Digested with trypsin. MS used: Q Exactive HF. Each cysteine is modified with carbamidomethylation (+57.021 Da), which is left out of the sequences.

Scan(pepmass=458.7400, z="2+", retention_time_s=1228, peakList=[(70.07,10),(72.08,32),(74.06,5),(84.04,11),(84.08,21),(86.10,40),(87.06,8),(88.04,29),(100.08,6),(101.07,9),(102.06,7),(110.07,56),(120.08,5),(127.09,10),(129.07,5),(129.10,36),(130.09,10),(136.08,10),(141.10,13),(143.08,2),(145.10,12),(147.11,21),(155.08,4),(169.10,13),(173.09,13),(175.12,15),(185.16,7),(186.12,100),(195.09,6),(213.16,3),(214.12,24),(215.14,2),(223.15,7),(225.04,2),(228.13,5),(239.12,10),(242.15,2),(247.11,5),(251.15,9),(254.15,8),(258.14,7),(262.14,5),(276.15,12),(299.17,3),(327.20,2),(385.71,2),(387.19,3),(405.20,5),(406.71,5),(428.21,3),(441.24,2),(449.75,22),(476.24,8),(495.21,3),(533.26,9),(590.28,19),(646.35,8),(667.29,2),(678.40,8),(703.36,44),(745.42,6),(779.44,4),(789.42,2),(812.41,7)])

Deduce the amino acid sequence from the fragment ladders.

Taking the precursor at m/z 458.7400 with its charge of 2+, we get a neutral mass of 915.465 Da.

y series from the C-terminal end, starting value H2O + H+ (19.018):
y1 147.11: +128.09 = K
y2 276.15: +129.04 = E
y3 405.20: +129.05 = E
y4 476.24: +71.04 = A
y5 590.28: +114.04 = N
y6 703.36: +113.08 = L/I
MH+ minus the last y ion: 213.11 = a gap that may be G + R, or N + V (this step gives no order)

b-ion ladder, read starting at the N-terminus, from a single proton (1.007):
b2 214.12: +213.11 = a gap that may be G + R, or N + V (this step gives no order)
b3 327.20: +113.08 = L/I
b4 441.24: +114.04 = N

The steps fix [213.11]LNAEEK, where a mass stands for residues that they leave open. L = Leu or Ile.

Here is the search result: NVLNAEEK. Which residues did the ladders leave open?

Gap 213.11 -> NV (213.111)
Peptide mass: 915.466 Da (calculated).

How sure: confident
Peak assignments: Imm-V at 72.08 | Imm-E-H2O at 84.04 | Imm-K-NH3 at 84.08 | Imm-L/I at 86.10 | a1 at 87.06 | Imm-E at 102.06 | y1-H2O at 129.10 | y1-NH3 at 130.09 | y1 at 147.11 | internal VL-CO at 185.16 | a2 at 186.12 | internal VL at 213.16 | b2 at 214.12 | internal LN at 228.13 | y2-H2O at 258.14 | y2 at 276.15 | internal LNA at 299.17 | b3 at 327.20 | y3-H2O at 387.19 | y3 at 405.20 | internal LNAE at 428.21 | b4 at 441.24 | y4 at 476.24 | y5 at 590.28 | y6 at 703.36